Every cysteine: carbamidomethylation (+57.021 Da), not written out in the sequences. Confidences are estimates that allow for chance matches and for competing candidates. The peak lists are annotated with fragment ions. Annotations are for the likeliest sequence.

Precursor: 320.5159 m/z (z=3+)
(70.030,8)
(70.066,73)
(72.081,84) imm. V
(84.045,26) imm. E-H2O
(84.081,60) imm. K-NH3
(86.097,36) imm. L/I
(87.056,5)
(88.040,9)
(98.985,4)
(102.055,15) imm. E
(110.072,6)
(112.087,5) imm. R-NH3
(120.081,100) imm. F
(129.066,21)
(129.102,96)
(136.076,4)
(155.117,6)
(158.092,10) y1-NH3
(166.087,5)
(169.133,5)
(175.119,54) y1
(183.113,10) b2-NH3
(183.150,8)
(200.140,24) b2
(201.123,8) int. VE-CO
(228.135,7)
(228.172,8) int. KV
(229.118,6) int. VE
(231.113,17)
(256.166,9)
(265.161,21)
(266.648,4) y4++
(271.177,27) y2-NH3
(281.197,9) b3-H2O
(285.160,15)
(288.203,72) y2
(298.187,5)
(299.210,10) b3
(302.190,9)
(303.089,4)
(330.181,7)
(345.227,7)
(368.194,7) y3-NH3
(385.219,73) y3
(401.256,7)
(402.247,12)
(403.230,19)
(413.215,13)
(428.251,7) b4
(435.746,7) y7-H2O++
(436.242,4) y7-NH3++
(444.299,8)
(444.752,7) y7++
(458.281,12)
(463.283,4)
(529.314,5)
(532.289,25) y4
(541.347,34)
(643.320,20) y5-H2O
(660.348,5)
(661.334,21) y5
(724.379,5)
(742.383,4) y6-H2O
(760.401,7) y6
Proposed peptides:
- AKVEFN[Ammonia-loss]IR	0.75

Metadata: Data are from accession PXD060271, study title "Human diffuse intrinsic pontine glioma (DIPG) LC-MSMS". The sample comes from Homo sapiens. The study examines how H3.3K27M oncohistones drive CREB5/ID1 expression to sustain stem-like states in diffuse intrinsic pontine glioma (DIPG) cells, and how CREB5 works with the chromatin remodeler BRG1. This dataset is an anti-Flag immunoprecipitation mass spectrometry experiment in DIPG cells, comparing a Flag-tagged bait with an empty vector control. Proteolytic enzyme: trypsin. These are HCD spectra acquired on Q Exactive HF.